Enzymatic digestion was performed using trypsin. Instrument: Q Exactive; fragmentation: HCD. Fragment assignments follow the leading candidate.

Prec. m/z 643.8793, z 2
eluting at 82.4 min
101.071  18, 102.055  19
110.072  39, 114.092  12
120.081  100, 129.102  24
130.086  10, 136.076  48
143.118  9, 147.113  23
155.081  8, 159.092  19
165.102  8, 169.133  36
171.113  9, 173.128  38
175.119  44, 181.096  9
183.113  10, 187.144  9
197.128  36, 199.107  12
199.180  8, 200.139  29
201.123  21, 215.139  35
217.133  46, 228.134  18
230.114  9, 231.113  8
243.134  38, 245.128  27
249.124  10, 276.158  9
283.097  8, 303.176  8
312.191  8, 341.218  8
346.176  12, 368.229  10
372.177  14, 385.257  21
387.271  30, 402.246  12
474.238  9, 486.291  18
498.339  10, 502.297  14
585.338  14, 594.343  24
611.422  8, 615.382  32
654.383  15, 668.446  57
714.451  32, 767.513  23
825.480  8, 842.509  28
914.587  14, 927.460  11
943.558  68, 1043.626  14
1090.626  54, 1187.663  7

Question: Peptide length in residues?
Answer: The peptide is 11 residues long.

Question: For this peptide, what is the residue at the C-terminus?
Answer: Residue: arginine (R).

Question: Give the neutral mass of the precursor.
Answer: Neutral mass: 1285.744 Da; formula: (m/z − 1.00728) × 2.

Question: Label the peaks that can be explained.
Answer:
- 101.071: immonium Q
- 120.081: immonium F
- 169.133: a2
- 175.119: y1
- 197.128: b2
- 341.218: int(QVL)
- 346.176: int(PFT)
- 387.271: y3
- 474.238: int(PFTQ)
- 502.297: y4
- 585.338: y10-H2O 2+
- 594.343: y10 2+
- 615.382: y5
- 714.451: y6
- 825.480: y7-NH3
- 842.509: y7
- 943.558: y8
- 1090.626: y9

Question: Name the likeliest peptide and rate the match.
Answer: VPFTQVLDLVR - 0.99